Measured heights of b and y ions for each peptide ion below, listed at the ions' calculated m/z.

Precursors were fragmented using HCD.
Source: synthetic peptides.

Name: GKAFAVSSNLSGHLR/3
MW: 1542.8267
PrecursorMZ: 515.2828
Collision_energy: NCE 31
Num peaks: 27
175.12 245 y1
186.12 482 b2
213.13 58 y3(2+)
241.65 81 y4(2+)
257.16 137 b3
285.16 142 y5(2+)
288.20 77 y2
341.70 86 y6(2+)
404.23 89 b4
442.24 96 y8(2+)
475.27 139 b5
482.28 390 y4
485.76 307 y9(2+)
488.27 66 b10(2+)
535.29 182 y10(2+)
569.32 999 y5
570.81 214 y11(2+)
574.33 99 b6
644.34 151 y12(2+)
679.86 295 y13(2+)
682.40 240 y6
685.36 82 b14(2+)
796.44 140 y7
862.44 233 b9
883.47 173 y8
970.51 331 y9
1069.57 105 y10

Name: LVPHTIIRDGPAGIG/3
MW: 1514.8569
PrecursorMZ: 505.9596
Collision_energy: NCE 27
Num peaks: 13
189.12 56 y2
213.16 99 b2
246.14 9 y3
447.27 10 b4
535.30 9 y11(2+)
551.82 53 b10(2+)
603.83 21 y12(2+)
635.87 87 b12(2+)
652.36 116 y13(2+)
664.38 999 b13(2+)
701.89 28 y14(2+)
720.92 33 b14(2+)
1069.60 18 y11

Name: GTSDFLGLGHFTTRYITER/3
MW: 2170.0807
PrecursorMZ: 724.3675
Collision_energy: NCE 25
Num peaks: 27
159.08 53 b2
175.12 32 y1
361.14 44 b4
419.23 4 y6(2+)
469.76 8 y7(2+)
508.20 64 b5
520.28 13 y8(2+)
593.81 38 y9(2+)
621.29 56 b6
662.34 72 y10(2+)
678.31 13 b7
681.36 11 y5
690.85 312 y11(2+)
745.87 4 b14(2+)
747.40 124 y12(2+)
775.91 999 y13(2+)
791.39 23 b8
827.40 5 b15(2+)
832.45 465 y14(2+)
883.95 4 b16(2+)
905.98 206 y15(2+)
963.50 193 y16(2+)
985.47 11 b10
998.99 15 b18(2+)
1007.01 220 y17(2+)
1057.54 5 y18(2+)
1132.54 7 b11

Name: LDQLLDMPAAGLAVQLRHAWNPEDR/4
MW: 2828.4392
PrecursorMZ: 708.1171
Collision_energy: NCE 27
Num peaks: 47
175.12 47 y1
229.12 157 b2
258.62 3 y4(2+)
290.15 31 y2
357.18 440 b3
470.26 182 b4
474.57 3 y11(3+)
507.60 5 y12(3+)
512.73 7 y8(2+)
516.24 21 y4
531.27 17 y13(3+)
568.97 11 y14(3+)
583.34 71 b5
587.98 25 y15(3+)
590.78 16 y9(2+)
611.66 32 y16(3+)
630.28 19 y5
635.33 14 y17(3+)
647.33 99 y10(2+)
667.69 999 y18(3+)
698.37 41 b6
711.36 317 y11(2+)
711.37 317 y19(3+)
749.71 220 y20(3+)
760.89 100 y12(2+)
787.40 270 y21(3+)
796.41 167 y13(2+)
816.36 14 y6
825.10 84 y22(3+)
829.41 38 b7
852.95 55 y14(2+)
867.78 12 y23(3+)
881.46 251 y15(2+)
887.40 6 y7
906.13 12 y24(3+)
916.98 153 y16(2+)
952.50 94 y17(2+)
997.50 9 b9
1001.02 461 y18(2+)
1024.46 6 y8
1066.54 49 y19(2+)
1068.54 4 b10
1124.06 86 y20(2+)
1125.56 41 b11
1180.60 26 y21(2+)
1237.14 7 y22(2+)
1238.64 6 b12

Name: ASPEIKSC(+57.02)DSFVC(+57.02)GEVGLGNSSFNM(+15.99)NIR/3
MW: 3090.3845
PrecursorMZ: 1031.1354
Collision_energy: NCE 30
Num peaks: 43
159.08 57 b2
175.12 226 y1
288.20 87 y2
385.17 175 b4
402.25 154 y3
405.70 27 y6(2+)
492.73 34 y8(2+)
498.26 193 b5
549.28 128 y4
578.26 60 y10(2+)
611.77 65 b11(2+)
626.35 26 b6
634.81 62 y11(2+)
661.31 55 b12(2+)
663.32 379 y12(2+)
663.32 379 y5
712.85 133 y13(2+)
741.32 150 b13(2+)
769.83 44 b14(2+)
810.39 266 y6
834.36 175 b15(2+)
873.41 41 b8
883.89 39 b16(2+)
885.90 30 y16(2+)
897.42 427 y7
912.40 60 b17(2+)
984.46 395 y8
988.44 87 b9
1075.47 97 b10
1098.50 329 y9
1155.52 999 y10
1222.54 210 b11
1268.61 172 y11
1321.61 344 b12
1325.63 901 y12
1424.70 177 y13
1467.16 32 y26(2+)
1481.64 48 b13
1538.66 30 b14
1610.76 91 y15
1667.70 63 b15
1766.77 38 b16
1770.79 59 y16

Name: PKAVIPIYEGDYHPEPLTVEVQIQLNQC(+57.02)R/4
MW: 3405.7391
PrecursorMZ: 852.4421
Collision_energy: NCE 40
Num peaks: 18
175.12 932 y1
226.15 868 b2
297.19 659 b3
303.70 67 b6(2+)
335.15 224 y2
396.26 711 b4
463.21 260 y3
509.34 629 b5
577.25 799 y4
606.40 74 b6
690.34 808 y5
719.48 104 b7
818.39 999 y6
931.48 656 y7
1059.54 286 y8
1060.56 179 b19(2+)
1158.60 93 y9
1483.76 88 b13

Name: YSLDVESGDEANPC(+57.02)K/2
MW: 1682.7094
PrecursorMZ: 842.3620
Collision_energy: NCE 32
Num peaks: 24
147.11 29 y1
251.10 355 b2
307.14 134 y2
364.19 22 b3
404.20 999 y3
479.21 351 b4
489.20 5 y9(2+)
518.24 189 y4
578.28 44 b5
589.28 138 y5
707.32 15 b6
717.31 6 y13(2+)
718.32 122 y6
794.36 5 b7
833.35 66 y7
890.37 249 y8
966.41 5 b9
977.40 511 y9
1106.44 547 y10
1166.48 4 b11
1205.51 194 y11
1320.54 250 y12
1433.62 56 y13
1520.65 33 y14

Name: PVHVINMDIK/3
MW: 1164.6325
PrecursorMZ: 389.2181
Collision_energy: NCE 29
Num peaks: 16
147.11 598 y1
197.13 50 b2
217.13 74 b4(2+)
260.20 855 y2
330.70 246 b6(2+)
334.19 999 b3
375.22 206 y3
433.26 754 b4
453.73 124 b8(2+)
485.26 73 y8(2+)
506.26 238 y4
546.34 125 b5
620.31 713 y5
660.38 301 b6
733.39 136 y6
906.45 59 b8

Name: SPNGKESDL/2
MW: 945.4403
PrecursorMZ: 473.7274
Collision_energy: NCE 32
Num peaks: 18
132.10 293 y1
185.09 300 b2
247.13 135 y2
299.14 16 b3
307.15 27 b6(2+)
334.16 17 y3
356.16 105 b4
408.18 95 b8(2+)
430.21 999 y8(2+)
463.20 27 y4
484.25 49 b5
591.30 76 y5
613.29 116 b6
648.32 417 y6
700.33 72 b7
762.36 620 y7
815.35 192 b8
859.42 52 y8

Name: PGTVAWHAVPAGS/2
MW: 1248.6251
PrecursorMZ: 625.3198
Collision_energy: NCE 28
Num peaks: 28
106.05 20 y1
155.08 53 b2
163.07 41 y2
234.11 23 y3
256.13 60 b3
331.16 999 y4
355.20 32 b4
375.19 27 b7(2+)
410.71 100 b8(2+)
426.23 42 b5
430.23 47 y5
460.24 142 b9(2+)
501.27 6 y6
508.77 52 b10(2+)
544.29 82 b11(2+)
572.80 54 b12(2+)
612.31 47 b6
638.33 46 y7
749.37 63 b7
820.41 179 b8
824.40 31 y8
895.44 53 y9
919.48 659 b9
994.51 23 y10
1087.57 29 b11
1095.56 23 y11
1144.59 8 b12
1152.58 36 y12

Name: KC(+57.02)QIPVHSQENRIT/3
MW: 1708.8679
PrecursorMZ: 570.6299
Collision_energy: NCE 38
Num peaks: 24
120.07 112 y1
289.13 115 b2
314.17 38 b5(2+)
389.25 36 y3
417.19 77 b3
424.22 17 y7(2+)
432.23 45 b7(2+)
475.75 46 b8(2+)
492.75 572 y8(2+)
503.29 233 y4
530.28 325 b4
542.28 47 y9(2+)
590.81 401 y10(2+)
627.33 35 b5
632.34 175 y5
647.35 84 y11(2+)
726.40 264 b6
760.39 260 y6
791.39 76 y13(2+)
847.43 999 y7
984.49 352 y8
1083.55 85 y9
1180.61 528 y10
1293.69 31 y11

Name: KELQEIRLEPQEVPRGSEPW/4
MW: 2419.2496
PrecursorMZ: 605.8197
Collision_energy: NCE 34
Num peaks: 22
205.10 468 y1
258.14 71 b2
302.15 999 y2
371.23 61 b3
449.26 43 b7(2+)
505.80 19 b8(2+)
570.32 352 b9(2+)
616.01 13 b15(3+)
618.85 70 b10(2+)
628.33 45 b5
664.03 114 b17(3+)
682.88 177 b11(2+)
707.04 839 b18(3+)
739.39 148 b19(3+)
741.41 12 b6
747.40 253 b12(2+)
796.94 80 b13(2+)
828.40 258 y7
927.47 22 y8
1056.51 19 y9
1060.06 29 b18(2+)
1139.64 61 b9

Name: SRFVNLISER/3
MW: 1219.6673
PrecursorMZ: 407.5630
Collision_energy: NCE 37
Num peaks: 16
175.12 396 y1
196.10 5 y3(2+)
244.14 141 b2
252.64 4 y4(2+)
302.66 9 b5(2+)
304.16 52 y2
359.21 8 b6(2+)
391.19 999 y3
459.26 36 b8(2+)
490.28 166 b4
504.28 330 y4
567.32 2 y9(2+)
604.32 567 b5
617.36 57 y5
717.40 121 b6
731.40 13 y6

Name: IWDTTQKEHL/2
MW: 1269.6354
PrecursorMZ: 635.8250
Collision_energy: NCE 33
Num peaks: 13
132.10 62 y1
269.16 226 y2
300.17 299 b2
415.20 106 b3
486.24 125 y8(2+)
526.30 181 y4
570.28 171 b9(2+)
579.28 432 y9(2+)
654.36 112 y5
755.40 171 y6
856.45 387 y7
971.48 999 y8
1157.56 297 y9